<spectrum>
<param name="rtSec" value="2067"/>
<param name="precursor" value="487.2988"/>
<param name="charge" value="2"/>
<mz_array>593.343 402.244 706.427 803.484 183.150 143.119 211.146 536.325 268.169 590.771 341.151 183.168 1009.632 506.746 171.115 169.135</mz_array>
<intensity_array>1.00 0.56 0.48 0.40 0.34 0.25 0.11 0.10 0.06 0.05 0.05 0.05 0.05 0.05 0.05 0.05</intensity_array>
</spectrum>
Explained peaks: y_4 (536.325) | y_5 (593.343) | y_6 (706.427) | y_7 (803.484) | y_7(2+) (402.244) | b_2 (171.115) | b_3 (268.169) | a_2 (143.119) | LP-28 internal (183.150) | LP internal (211.146)
Hits:
  GLPLGFLTR: 99%
Modifications: none | Calculated mass: 972.5757 Da | Explained intensity: 92% | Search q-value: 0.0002 | Measured neutral mass: 972.583 Da

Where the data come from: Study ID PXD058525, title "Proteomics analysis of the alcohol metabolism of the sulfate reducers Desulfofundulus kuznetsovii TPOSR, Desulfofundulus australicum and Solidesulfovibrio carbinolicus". Recorded for this sample: material: cells; genotype: wild type; treatment: electron donor: ethanol; dose: 20 mM; medium: sulfate basal medium with cobalt and vitamin B12; time: mid-exponential phase. Digestion protease: trypsin. Acquisition: HCD on Orbitrap Exploris 480.